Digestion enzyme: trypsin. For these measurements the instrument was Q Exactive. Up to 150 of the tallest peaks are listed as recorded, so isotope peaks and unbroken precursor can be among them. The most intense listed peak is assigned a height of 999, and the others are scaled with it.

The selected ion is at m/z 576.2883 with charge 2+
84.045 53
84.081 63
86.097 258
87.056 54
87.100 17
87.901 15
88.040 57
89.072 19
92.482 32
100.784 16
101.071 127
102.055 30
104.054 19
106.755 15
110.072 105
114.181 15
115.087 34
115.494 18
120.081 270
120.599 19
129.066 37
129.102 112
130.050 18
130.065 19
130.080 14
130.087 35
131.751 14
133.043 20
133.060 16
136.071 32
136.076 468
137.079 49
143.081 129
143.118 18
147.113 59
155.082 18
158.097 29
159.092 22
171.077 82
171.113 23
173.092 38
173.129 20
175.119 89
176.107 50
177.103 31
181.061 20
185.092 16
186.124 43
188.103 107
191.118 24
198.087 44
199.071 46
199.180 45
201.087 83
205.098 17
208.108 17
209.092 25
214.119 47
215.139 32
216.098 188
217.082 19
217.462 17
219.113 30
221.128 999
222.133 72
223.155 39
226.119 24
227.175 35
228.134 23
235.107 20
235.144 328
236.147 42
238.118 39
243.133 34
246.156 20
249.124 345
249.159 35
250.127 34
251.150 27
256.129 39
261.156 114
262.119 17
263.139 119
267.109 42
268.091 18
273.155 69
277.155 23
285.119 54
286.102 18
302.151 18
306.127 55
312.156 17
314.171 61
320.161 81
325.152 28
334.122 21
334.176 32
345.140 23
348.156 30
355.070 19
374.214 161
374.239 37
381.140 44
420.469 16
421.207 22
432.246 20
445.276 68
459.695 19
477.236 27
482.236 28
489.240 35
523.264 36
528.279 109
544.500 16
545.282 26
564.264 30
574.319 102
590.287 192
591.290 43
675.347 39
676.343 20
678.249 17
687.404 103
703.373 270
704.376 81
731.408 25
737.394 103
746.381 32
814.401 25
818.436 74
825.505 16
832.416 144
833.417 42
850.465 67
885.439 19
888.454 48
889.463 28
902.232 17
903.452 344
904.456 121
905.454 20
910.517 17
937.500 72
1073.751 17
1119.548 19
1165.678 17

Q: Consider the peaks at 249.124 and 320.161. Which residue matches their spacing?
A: It works out to 71.037, which fits alanine (A) (residue mass 71.037).

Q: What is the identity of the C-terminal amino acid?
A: Residue: arginine (R).

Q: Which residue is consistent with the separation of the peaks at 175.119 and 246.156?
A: Peak-to-peak difference 71.037; matches alanine (A), residue mass 71.037.

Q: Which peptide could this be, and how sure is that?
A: TFAELTDQAR
ID confidence: 99%
Close rivals: none in contention

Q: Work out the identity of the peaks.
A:
175.12 → y1
246.16 → y2
374.21 → y3
489.24 → y4
590.29 → y5
703.37 → y6
832.42 → y7
903.45 → y8
249.12 → b2
320.16 → b3
814.40 → y7-H2O
885.44 → y8-H2O
302.15 → b3-H2O
221.13 → a2
314.17 → int AEL
345.14 → int TDQ
348.16 → int FAE
84.05 → E-H2O immonium
86.10 → L/I immonium
88.04 → D immonium
101.07 → Q immonium
102.06 → E immonium
120.08 → F immonium
87.10 → L/I immonium isotope
222.13 → a2 isotope
250.13 → b2 isotope
591.29 → y5 isotope
704.38 → y6 isotope
833.42 → y7 isotope
904.46 → y8 isotope
905.45 → y8 2nd isotope

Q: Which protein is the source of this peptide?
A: Glucuronokinase with putative uridyl pyrophosphorylase (A0A8C4DY47), residues 497 to 506.